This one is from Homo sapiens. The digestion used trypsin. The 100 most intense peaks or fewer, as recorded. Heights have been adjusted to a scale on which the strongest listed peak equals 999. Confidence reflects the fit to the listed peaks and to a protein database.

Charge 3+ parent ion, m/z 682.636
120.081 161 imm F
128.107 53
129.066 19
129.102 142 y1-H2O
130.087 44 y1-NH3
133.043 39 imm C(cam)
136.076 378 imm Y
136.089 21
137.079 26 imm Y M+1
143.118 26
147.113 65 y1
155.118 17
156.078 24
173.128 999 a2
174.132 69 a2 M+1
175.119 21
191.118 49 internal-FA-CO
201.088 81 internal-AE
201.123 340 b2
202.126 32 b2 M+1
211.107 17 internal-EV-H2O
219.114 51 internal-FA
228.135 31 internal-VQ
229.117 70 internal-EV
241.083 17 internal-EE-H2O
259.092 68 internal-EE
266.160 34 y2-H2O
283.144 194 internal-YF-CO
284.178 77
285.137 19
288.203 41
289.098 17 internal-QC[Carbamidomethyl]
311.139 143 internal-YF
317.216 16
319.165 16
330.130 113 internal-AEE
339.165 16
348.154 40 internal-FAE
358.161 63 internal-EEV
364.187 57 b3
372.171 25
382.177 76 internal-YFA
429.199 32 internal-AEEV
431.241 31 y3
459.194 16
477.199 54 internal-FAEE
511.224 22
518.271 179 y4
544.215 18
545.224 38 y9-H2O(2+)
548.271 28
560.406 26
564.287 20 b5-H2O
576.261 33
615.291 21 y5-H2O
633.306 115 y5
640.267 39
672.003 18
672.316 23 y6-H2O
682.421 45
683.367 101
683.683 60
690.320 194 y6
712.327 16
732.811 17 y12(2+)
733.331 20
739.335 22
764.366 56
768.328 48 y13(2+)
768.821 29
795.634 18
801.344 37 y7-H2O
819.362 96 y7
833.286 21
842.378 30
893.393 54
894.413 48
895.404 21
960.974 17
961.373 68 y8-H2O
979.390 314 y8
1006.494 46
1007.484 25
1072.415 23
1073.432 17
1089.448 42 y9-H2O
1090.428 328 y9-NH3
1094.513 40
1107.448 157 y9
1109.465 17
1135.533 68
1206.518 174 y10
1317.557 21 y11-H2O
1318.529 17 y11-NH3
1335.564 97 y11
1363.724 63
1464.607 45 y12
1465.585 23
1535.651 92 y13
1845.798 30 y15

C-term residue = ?
Lysine, written K.

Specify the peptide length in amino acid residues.
A total of 17 residues.

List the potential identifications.
TVYFAEEVQC[Carbamidomethyl]EGN[Deamidated]SFHK - 99%